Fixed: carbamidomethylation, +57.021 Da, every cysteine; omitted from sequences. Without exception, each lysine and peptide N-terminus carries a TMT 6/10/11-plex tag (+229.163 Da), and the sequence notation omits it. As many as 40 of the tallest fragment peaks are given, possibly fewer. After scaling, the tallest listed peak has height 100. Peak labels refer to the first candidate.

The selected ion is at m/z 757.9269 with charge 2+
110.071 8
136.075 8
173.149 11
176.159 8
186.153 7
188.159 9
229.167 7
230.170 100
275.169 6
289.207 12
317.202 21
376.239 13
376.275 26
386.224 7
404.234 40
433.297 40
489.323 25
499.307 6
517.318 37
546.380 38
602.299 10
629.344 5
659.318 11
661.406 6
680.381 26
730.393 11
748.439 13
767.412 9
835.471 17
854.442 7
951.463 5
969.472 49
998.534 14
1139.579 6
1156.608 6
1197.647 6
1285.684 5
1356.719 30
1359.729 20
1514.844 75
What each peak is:
ion	m/z
y1	376.275
y2	433.297
y3	546.380
y4	661.406
y5	748.439
y6	835.471
y7	998.534
b1	317.202
b2	404.234
b3	517.318
b4	680.381
b5	767.412
b6	854.442
b7	969.472
b9	1139.579
b2-H2O	386.224
b3-H2O	499.307
b7-H2O	951.463
a1	289.207
a2	376.239
a3	489.323
prec	1514.844
immonium Y	136.075
whole tag	230.170
Call: SSLYSSDIGK (confidence 99%)
Formula: C61[13C]8H113N13[15N]2O22
Monoisotopic mass: 1513.8394 Da
Error: -0.1 ppm
Organism: Mus musculus
Residues the ladder does not order: none

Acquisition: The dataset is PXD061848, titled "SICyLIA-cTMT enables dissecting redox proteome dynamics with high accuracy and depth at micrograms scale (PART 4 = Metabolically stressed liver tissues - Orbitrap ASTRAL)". Origin (species): Mus musculus. The sample: material: liver; mixed tmt channels: wild type and ob/ob liver. Protease for the digest: trypsin. Spectrometer: Orbitrap Astral. These are deconvoluted peaks, so an ion of higher charge, the precursor included, can appear at its 1+ m/z.